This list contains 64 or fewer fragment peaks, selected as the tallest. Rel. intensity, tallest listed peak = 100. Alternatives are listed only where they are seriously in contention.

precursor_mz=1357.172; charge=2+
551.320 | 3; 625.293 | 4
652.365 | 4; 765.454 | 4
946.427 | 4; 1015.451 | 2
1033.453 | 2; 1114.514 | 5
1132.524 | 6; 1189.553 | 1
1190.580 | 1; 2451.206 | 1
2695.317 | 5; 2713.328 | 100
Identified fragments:
m/z 551.320: y5
m/z 652.365: y6
m/z 765.454: y7
m/z 1190.580: y22^2
m/z 2451.206: y23
m/z 625.293: b5
m/z 946.427: b8
m/z 1033.453: b9
m/z 1132.524: b10
m/z 1189.553: b11
m/z 1015.451: b9-H2O
m/z 1114.514: b10-H2O
m/z 2713.328: precursor
Match: VYAQYSSFSVGPEAEGYLLTLGSFK
Estimated probability: 90%
PTMs: none; Molecular formula: C127H185N27O39; Calculated monoisotopic mass: 2712.3323 Da; Backbone bonds with an ion: 10 of 24; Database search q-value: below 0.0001; Observed mass: 2712.329 Da; Stretches of unproven order: V1-Y2, Q4-Y5, S6-F8, P12-L18, L21-K25

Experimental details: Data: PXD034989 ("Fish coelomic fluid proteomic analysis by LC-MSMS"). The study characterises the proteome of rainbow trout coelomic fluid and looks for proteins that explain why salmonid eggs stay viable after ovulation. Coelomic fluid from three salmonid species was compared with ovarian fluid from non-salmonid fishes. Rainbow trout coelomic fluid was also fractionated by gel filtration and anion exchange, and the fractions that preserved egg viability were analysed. The digesting enzyme was trypsin. Mass spectrometer: timsTOF Pro.